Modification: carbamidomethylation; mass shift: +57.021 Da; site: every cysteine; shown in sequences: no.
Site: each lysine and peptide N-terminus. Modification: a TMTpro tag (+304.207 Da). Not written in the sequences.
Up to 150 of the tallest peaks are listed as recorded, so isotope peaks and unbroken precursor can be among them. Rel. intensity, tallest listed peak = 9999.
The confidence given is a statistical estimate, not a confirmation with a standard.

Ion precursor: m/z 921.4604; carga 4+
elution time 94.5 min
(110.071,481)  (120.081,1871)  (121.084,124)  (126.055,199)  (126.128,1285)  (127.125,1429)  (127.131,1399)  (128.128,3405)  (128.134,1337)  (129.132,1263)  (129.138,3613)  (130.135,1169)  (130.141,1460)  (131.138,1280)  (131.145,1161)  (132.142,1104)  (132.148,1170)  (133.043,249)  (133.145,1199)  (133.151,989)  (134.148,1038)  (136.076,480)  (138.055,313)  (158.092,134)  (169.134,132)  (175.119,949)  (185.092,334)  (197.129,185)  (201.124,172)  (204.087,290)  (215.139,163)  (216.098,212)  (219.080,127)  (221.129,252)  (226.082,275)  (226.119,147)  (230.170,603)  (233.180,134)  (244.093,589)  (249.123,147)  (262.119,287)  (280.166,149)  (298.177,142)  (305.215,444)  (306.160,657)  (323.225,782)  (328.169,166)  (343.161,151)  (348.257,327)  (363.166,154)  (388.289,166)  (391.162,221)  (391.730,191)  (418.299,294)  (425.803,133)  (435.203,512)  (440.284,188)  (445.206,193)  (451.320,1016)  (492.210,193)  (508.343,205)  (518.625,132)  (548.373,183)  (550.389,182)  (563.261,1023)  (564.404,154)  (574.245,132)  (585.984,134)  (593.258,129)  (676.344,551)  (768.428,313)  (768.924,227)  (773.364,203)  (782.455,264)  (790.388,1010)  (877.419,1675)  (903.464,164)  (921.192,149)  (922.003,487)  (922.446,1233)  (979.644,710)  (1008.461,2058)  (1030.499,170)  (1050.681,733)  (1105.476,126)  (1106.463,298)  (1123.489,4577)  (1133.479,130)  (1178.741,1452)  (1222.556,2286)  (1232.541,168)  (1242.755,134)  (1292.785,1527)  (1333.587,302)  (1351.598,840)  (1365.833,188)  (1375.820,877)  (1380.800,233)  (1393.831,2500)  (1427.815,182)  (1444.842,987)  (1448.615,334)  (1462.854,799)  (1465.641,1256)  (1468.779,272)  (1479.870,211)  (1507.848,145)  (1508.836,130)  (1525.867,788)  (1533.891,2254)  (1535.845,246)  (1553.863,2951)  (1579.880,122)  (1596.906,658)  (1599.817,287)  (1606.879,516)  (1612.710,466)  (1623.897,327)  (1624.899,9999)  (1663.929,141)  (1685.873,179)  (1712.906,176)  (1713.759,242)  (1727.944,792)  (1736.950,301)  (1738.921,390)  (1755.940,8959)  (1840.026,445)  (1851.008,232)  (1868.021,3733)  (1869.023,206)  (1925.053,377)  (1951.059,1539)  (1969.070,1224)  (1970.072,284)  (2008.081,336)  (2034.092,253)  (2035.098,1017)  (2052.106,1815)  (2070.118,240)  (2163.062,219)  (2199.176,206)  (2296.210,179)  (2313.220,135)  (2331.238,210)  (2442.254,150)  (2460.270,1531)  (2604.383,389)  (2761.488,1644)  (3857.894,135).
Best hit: LKEAQNTCAMLTTFNEVDMSNIQEMR
Probability correct: 0.99
Mods: only the fixed ones | Elemental formula: C142[13C]14H258N38[15N]4O51S4 | Monoisotopic mass: 3681.8120 Da | Intensity explained: 71% | Backbone bonds with an ion: 24 of 25 | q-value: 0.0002 | From protein: Dihydrolipoyllysine-residue succinyltransferase component of 2-oxoglutarate dehydrogenase complex, mitochondrial (Dlst, Q01205) | Taxon: Rattus norvegicus
Peak labels: 175.119 (y1+) | 306.160 (y2+) | 435.203 (y3+) | 563.261 (y4+) | 676.344 (y5+) | 790.388 (y6+) | 877.419 (y7+) | 1008.461 (y8+) | 1123.489 (y9+) | 1222.556 (y10+) | 1351.598 (y11+) | 1465.641 (y12+) | 1612.710 (y13+) | 1713.759 (y14+) | 418.299 (b1+) | 425.803 (b2++) | 979.644 (b3+) | 1050.681 (b4+) | 1178.741 (b5+) | 1292.785 (b6+) | 1393.831 (b7+) | 1553.863 (b8+) | 1624.899 (b9+) | 1755.940 (b10+) | 158.092 (y1-NH3+) | 773.364 (y6-NH3+) | 1105.476 (y9-H2O+) | 1106.463 (y9-NH3+) | 1333.587 (y11-H2O+) | 1448.615 (y12-NH3+) | 1375.820 (b7-H2O+) | 1535.845 (b8-H2O+) | 768.428 (b8-H2O++) | 1606.879 (b9-H2O+) | 1738.921 (b10-NH3+) | 1851.008 (b11-H2O+) | 1365.833 (a7+) | 1525.867 (a8+) | 1596.906 (a9+) | 1727.944 (a10+) | 197.129 (int LT-H2O) | 215.139 (int LT) | 216.098 (int NT) | 219.080 (int MS) | 221.129 (int TF-CO) | 226.082 (int NE-H2O) | 244.093 (int NE) | 249.123 (int TF) | 262.119 (int FN) | 343.161 (int NEV) | 363.166 (int TFN) | 391.162 (int FNE) | 492.210 (int TFNE) | 120.081 (F immonium) | 133.043 (C(cam) immonium) | 305.215 (tag ion) | 126.128 (reporter ion) | 127.125 (reporter ion) | 127.131 (reporter ion) | 128.128 (reporter ion) | 128.134 (reporter ion) | 129.132 (reporter ion) | 129.138 (reporter ion) | 130.135 (reporter ion) | 130.141 (reporter ion) | 131.138 (reporter ion) | 131.145 (reporter ion) | 132.142 (reporter ion) | 132.148 (reporter ion) | 133.145 (reporter ion) | 133.151 (reporter ion) | 134.148 (reporter ion) | 121.084 (F immonium 13C) | 768.924 (b8-H2O++ 13C)

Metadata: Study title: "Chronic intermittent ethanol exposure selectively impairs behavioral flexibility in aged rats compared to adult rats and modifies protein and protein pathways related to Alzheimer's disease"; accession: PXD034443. The sample derives from Rattus norvegicus. Experimental condition: material: hippocampus; time: young adult (8 weeks old at start); tmt mix: ethanol gavage and water gavage rats; fraction: 5. The sample was digested using trypsin. Which instrument? Q Exactive HF.